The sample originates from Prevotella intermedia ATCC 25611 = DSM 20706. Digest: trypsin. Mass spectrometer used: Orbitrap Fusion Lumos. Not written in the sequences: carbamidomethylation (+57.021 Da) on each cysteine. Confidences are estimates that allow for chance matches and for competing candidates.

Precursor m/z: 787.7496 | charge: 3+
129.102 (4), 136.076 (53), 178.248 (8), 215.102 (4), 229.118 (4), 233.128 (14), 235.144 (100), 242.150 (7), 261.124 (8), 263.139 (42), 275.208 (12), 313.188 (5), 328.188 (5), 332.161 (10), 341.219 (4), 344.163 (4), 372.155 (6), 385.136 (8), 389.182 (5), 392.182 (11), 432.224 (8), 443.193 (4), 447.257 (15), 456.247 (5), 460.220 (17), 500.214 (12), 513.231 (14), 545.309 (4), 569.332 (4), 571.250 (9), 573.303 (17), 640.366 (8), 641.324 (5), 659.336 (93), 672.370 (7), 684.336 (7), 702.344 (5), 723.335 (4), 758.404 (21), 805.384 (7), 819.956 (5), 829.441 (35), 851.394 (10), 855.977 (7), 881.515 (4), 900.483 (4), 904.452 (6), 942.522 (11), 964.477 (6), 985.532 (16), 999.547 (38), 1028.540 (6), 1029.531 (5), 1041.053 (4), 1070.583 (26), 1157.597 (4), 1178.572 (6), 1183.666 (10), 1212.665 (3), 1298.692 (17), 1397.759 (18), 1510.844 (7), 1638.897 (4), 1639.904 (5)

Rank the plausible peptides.
YVEPYAGAIVDIAGIAVPDGDKK
Probability correct: 0.99
Could also be: -

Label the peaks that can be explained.
- 235.144: a(2)
- 659.336: y(6)
- 136.076: imm. Y
- 263.139: b(2)
- 999.547: y(10)
- 829.441: y(8)
- 1070.583: y(11)
- 758.404: y(7)
- 1397.759: y(14)
- 1298.692: y(13)
- 460.220: internal PYAGA
- 573.303: internal PYAGAI
- 985.532: y(20)²⁺
- 447.257: y(4)
- 233.128: internal PY-CO
- 513.231: internal PDGDK
- 275.208: y(2)
- 392.182: b(3)
- 942.522: y(9)
- 332.161: internal PYA
- 1183.666: y(12)
- 851.394: b(8)
- 261.124: internal PY
- 385.136: internal PDGD
- 242.150: internal GAI
- 1510.844: y(15)
- 964.477: b(9)
- 1178.572: b(11)
- 641.324: y(6)-H2O
- 819.956: y(17)²⁺
- 313.188: internal AGAI
- 328.188: internal IVD
- 389.182: internal PYAG
- 1639.904: y(17) iso1
- 215.102: internal VD
- 1041.053: y(21)-H2O²⁺
- 341.219: internal GAIV
- 723.335: b(6)
- 1638.897: y(17)
- 129.102: y(1)-H2O
- 229.118: internal VE

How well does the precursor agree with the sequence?
The theoretical m/z is 787.7494, which gives an error of +0.3 ppm.

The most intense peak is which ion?
The ion a(2) gives the peak at m/z 235.144; it corresponds to the first 2 residues (YV), charge 1+, minus CO.

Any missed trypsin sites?
Count: 1. Location: after K22.

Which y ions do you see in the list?
y2, y4, y6, y7, y8, y9, y10, y11, y12, y13, y14, y15, y17 and y20.